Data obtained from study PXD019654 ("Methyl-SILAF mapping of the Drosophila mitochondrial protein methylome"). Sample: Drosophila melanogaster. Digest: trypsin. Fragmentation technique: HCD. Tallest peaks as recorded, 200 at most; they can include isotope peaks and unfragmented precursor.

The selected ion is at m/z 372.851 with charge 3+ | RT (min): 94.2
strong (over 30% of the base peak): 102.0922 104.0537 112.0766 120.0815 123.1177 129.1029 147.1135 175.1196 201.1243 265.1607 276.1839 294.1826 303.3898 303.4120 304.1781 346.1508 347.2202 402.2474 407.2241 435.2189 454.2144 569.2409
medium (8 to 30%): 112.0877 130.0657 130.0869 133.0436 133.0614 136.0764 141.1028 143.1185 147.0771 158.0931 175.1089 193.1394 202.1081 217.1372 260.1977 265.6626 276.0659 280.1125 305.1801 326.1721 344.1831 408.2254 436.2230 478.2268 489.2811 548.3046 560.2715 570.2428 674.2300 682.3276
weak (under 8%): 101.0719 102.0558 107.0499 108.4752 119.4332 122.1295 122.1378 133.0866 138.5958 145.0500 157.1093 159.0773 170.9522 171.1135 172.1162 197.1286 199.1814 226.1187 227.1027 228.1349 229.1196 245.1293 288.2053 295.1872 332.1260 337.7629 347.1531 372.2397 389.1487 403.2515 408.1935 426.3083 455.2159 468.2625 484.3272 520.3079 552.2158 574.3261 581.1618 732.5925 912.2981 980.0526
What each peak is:
* 104.0537 = imm(M)
* 112.0877 = imm(R-NH3)
* 120.0815 = imm(F)
* 129.1029 = y1-H2O
* 130.0869 = y1-NH3
* 133.0436 = imm(C(cam))
* 147.1135 = y1
* 276.1839 = a2
* 294.1826 = y2
* 295.1872 = y2 iso1
* 304.1781 = b2
* 305.1801 = b2 iso1
* 389.1487 = internal IDC[+57.0215]
* 407.2241 = a3
* 408.2254 = a3 iso1
* 435.2189 = b3
* 436.2230 = b3 iso1
* 454.2144 = y3
* 455.2159 = y3 iso1
* 520.3079 = a4
* 548.3046 = b4
* 552.2158 = y4-NH3
* 569.2409 = y4
* 570.2428 = y4 iso1
* 682.3276 = y5
Candidate peptides:
#1 RFMIDC[+57.0215]FK (confidence 99%)
Calculated monoisotopic mass: 1115.5256 Da; Explained intensity: 43%; Order not shown by the fragments: R1-F2